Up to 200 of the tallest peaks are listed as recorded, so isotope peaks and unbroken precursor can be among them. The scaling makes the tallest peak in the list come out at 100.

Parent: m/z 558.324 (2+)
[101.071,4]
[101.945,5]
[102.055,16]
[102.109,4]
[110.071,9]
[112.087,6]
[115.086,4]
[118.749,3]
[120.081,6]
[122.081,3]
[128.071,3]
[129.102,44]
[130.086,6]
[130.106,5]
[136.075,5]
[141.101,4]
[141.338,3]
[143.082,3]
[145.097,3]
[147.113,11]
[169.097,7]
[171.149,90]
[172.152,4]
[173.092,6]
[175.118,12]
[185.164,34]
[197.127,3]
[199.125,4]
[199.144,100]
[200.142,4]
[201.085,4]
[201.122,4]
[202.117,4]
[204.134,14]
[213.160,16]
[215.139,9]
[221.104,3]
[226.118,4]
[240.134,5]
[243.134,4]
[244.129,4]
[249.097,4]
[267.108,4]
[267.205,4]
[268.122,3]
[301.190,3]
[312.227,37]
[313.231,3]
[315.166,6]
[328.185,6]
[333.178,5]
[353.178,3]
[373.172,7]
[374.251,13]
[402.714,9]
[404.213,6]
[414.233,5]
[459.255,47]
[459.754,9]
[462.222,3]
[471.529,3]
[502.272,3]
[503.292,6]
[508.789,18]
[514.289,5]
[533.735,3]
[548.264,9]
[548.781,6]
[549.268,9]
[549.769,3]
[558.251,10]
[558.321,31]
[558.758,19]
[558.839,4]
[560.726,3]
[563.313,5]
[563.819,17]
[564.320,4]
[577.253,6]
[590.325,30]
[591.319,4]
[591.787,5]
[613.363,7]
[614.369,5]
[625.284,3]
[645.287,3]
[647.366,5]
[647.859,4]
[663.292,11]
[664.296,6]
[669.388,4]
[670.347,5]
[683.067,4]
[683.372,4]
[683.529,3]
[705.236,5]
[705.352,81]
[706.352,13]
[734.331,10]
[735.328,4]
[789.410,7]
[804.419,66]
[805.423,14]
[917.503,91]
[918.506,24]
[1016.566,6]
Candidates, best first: {"VVLVDSEARK": "high, 99%"}
Elemental formula: C48H86N14O16
Calculated mass: 1114.6346 Da
Matched intensity: 68%
Cleavages seen: 8 of 9
Measured neutral mass: 1114.633 Da
Matched peaks: [(102.055, "Imm-E"), (112.087, "Imm-R-17"), (129.102, "y1-18"), (130.086, "y1-17"), (130.106, "y1-18 M+1"), (147.113, "y1"), (171.149, "a2"), (172.152, "a2 M+1"), (173.092, "int EA-28"), (185.164, "int VL-28"), (199.144, "b2"), (201.085, "int EA"), (213.160, "int VL"), (312.227, "b3"), (313.231, "b3 M+1"), (328.185, "int LVD"), (353.178, "y6^2+"), (374.251, "y3"), (402.714, "y7^2+"), (459.255, "y8^2+"), (459.754, "y8^2+ M+1"), (503.292, "y4"), (508.789, "y9^2+"), (558.321, "precursor^2+"), (590.325, "y5"), (705.352, "y6"), (706.352, "y6 M+1"), (804.419, "y7"), (805.423, "y7 M+1"), (917.503, "y8"), (918.506, "y8 M+1"), (1016.566, "y9")]

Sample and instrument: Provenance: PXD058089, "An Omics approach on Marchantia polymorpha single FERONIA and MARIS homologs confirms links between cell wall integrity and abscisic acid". The origin of the sample is Marchantia polymorpha. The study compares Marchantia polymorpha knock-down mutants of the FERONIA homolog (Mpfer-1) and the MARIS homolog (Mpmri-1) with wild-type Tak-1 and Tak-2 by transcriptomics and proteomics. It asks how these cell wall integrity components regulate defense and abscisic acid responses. Sample details: run type: fraction series; material: thallus with rhizoids; pooled conditions: Tak-1, Tak-2, Mpfer-1, Mpmri-1; extract: strong cation exchange fractionation; fraction: SCX fraction 7. The digesting enzyme was trypsin. Instrument: Q Exactive Plus, HCD.